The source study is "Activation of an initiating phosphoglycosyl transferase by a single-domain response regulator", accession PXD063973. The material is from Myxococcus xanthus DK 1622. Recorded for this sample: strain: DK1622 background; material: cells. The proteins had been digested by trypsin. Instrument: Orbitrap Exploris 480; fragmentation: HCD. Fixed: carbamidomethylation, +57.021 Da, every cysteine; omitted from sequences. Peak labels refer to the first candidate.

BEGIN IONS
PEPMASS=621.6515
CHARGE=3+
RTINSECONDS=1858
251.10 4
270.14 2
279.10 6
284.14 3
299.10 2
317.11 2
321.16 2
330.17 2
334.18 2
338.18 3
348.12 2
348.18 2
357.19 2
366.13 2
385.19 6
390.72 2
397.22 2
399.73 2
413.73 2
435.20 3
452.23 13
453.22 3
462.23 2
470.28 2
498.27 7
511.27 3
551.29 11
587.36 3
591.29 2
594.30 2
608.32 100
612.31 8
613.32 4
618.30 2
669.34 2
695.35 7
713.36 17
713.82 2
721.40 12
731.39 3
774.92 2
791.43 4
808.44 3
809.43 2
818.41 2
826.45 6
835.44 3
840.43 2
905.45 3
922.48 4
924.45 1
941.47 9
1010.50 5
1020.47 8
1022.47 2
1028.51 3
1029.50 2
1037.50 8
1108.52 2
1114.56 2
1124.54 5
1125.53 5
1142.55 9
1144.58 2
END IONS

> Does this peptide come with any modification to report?
Nope.

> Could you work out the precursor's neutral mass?
1861.933 Da. Working: subtract the proton mass 1.00728 from the m/z, then multiply by 3.

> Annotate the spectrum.
y(5) 608.32 | b(6) 713.36 | y(3) 452.23 | y(6) 721.40 | y(4) 551.29 | b(8) 941.47 | b(10) 1142.55 | b(5) 612.31 | y(9)-NH3 1020.47 | y(9) 1037.50 | b(6)-H2O 695.35 | b(4) 498.27 | b(7) 826.45 | b(3) 385.19 | b(10)-H2O 1124.54 | b(9)-H2O 1010.50 | b(10)-NH3 1125.53 | y(8) 922.48 | y(7) 835.44 | b(7)-H2O 808.44 | y(2) 338.18 | y(8)-NH3 905.45 | y(3)-NH3 435.20 | int PW 284.14 | b(9) 1028.51 | int PWIN 511.27 | y(5)-NH3 591.29 | b(7)-NH3 809.43 | int DSN-H2O 299.10 | int DSN 317.11 | y(7)-NH3 818.41 | y(2)-NH3 321.16 | b(5)-H2O 594.30 | int PWI 397.22 | int TID 330.17 | a(3) 357.19 | a(10) 1114.56 | a(4) 470.28 | b(8)-NH3 924.45

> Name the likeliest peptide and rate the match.
1. TPWINTIDSNIGVNYR (prob. 99%)

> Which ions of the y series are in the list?
y2, y3, y4, y5, y6, y7, y8 and y9.

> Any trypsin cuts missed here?
No site was missed.

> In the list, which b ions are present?
b3, b4, b5, b6, b7, b8, b9 and b10.